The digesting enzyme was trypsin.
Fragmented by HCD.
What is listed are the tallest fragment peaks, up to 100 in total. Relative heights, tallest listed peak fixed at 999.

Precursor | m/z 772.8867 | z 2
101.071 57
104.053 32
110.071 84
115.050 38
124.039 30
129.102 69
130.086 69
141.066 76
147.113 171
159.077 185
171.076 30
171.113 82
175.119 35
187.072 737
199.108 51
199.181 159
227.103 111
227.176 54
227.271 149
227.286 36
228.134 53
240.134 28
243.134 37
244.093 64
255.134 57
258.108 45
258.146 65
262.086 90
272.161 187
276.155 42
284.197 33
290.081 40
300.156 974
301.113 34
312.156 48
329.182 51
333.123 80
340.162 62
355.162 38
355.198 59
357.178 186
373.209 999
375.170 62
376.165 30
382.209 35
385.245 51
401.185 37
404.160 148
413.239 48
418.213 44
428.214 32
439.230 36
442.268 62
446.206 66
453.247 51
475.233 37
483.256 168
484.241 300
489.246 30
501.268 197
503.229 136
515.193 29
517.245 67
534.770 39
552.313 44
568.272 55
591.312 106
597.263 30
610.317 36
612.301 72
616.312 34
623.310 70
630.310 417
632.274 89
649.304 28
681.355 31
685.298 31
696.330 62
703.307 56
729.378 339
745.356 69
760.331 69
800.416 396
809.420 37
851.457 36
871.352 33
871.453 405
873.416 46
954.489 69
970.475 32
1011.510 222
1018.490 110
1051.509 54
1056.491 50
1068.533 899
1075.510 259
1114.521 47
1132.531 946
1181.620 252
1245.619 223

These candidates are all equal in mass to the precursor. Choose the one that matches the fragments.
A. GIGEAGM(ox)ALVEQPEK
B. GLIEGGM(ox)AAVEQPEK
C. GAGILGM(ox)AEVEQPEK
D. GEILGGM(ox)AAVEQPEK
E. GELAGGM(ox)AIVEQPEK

GEILGGM(ox)AAVEQPEK, candidate D. How many b and y ions match? 12 for A, 15 for B, 7 for C, 17 for D and 13 for E.

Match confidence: almost certain
Fragment annotation: y3 at 373.209; b3 at 300.156; y11 at 1132.531; y11-CH4SO at 1068.533; b2 at 187.072; y5 at 630.310; y8 at 871.453; y7 at 800.416; y6 at 729.378; y4-NH3 at 484.241; y10 at 1075.510; y12-CH4SO at 1181.620; y12 at 1245.619; y10-CH4SO at 1011.510; y4 at 501.268; a3 at 272.161; internal VEQ at 357.178; a2 at 159.077; y1 at 147.113; y4-H2O at 483.256; internal IL-CO at 199.181; internal PE at 227.103; y9 at 1018.490; y12-CH4SO 2+ at 591.312; internal GGM(ox) at 262.086; internal LG at 171.113; internal GGM(ox)A at 333.123; y5-H2O at 612.301; y12 2+ at 623.310; y9-CH4SO at 954.489; y1-NH3 at 130.086; b8 at 745.356; y1-H2O at 129.102; y2-H2O at 258.146; internal LGGM(ox) at 375.170; y3-H2O at 355.198; immonium Q at 101.071; internal IL at 227.176; internal LGG at 228.134; internal PE-CO at 199.108; a4 at 385.245; b4 at 413.239; y11-H2O at 1114.521; internal EQ at 258.108; y2 at 276.155; internal GG at 115.050; internal EQP at 355.162; internal EI at 243.134; b10-CH4SO at 851.457; b7-CH4SO at 610.317; internal ILG at 284.197; immonium M at 104.053; internal AVEQ at 428.214; b8-CH4SO at 681.355